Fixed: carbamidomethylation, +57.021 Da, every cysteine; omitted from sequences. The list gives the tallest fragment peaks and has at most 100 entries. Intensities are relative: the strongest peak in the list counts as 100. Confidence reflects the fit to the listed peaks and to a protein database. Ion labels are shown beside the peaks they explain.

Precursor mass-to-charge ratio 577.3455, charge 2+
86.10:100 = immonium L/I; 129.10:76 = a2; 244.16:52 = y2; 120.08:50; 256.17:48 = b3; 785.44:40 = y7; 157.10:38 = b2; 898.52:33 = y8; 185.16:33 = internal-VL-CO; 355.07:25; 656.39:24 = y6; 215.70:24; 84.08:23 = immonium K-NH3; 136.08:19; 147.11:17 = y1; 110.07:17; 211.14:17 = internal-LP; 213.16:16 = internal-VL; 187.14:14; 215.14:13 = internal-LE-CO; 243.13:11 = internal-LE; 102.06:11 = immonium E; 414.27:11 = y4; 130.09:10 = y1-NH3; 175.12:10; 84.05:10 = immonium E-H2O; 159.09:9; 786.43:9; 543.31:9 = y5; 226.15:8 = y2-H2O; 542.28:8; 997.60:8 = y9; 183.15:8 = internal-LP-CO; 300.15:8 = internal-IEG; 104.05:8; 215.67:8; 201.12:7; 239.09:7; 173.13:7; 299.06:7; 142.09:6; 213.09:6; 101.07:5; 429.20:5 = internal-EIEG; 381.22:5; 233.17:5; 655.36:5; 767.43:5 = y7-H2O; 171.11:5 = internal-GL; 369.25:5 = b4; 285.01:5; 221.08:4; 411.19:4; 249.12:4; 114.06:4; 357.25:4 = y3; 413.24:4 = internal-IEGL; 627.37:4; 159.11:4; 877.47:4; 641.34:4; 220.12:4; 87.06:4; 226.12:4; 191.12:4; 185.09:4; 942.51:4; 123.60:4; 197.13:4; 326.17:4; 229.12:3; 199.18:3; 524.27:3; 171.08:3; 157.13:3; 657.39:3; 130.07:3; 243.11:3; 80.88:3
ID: GVVLEIEGLPK
How sure: firm, 99%
Chemical formula: C53H92N12O16
Calculated mass: 1152.6754 Da
Mass error: +0.9 ppm
Bond coverage: 9 of 10
Observed mass: 1152.676 Da

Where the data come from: Digestion: trypsin. Instrument used: Q Exactive HF-X. Fragmentation used: HCD.